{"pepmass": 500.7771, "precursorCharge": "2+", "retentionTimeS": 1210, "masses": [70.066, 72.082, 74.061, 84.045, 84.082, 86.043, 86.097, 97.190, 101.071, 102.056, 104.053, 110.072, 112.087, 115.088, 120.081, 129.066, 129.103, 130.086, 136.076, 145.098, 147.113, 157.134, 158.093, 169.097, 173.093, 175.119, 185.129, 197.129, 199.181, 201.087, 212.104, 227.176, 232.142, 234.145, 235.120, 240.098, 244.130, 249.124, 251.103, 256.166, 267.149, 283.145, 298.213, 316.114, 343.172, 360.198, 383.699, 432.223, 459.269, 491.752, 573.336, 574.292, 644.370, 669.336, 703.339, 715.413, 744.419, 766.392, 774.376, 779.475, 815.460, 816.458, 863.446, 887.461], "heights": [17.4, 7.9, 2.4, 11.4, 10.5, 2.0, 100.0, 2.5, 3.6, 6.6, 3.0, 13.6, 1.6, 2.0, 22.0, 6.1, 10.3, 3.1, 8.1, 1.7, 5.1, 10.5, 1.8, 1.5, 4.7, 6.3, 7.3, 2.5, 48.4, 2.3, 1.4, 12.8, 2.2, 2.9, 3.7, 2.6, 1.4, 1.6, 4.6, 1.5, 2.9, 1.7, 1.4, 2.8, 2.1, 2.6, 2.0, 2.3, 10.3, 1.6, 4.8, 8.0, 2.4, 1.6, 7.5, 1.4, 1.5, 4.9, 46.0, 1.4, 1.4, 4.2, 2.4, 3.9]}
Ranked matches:
  LIAEDVQGR (confidence 99%)
Modifications: none | Formula: C42H73N13O15 | Calculated monoisotopic mass: 999.5349 Da | Precursor mass error: +4.7 ppm | Cleavages seen: 8 of 8 | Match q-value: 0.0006 | Protein match: Small ribosomal subunit protein eS1 (GEV33_006556, A0A8J6HL19) | Residues the ladder does not order: none
Ions assigned:
y1 175.119
y2 232.142
y3 360.198
y4 459.269
y5 574.292
y6 703.339
y7 774.376
y8 887.461
b2 227.176
b3 298.213
y1-NH3 158.093
y3-NH3 343.172
a2 199.181
int. IA-CO 157.134
int. AE-CO 173.093
int. IA 185.129
int. AE 201.087
int. AED 316.114
immonium V 72.082
immonium E-H2O 84.045
immonium L/I 86.097
immonium Q 101.071
immonium E 102.056
immonium R-NH3 112.087

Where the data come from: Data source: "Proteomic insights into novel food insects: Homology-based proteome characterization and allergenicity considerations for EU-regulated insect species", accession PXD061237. Six edible insect species were profiled by nanoflow LC-MS/MS to build homology-based protein databases and detect allergens. The design compares species rather than treatments. Recorded for this sample: material: dried whole insect powder. Proteolytic enzyme: trypsin. Mass spectrometer: Q Exactive HF.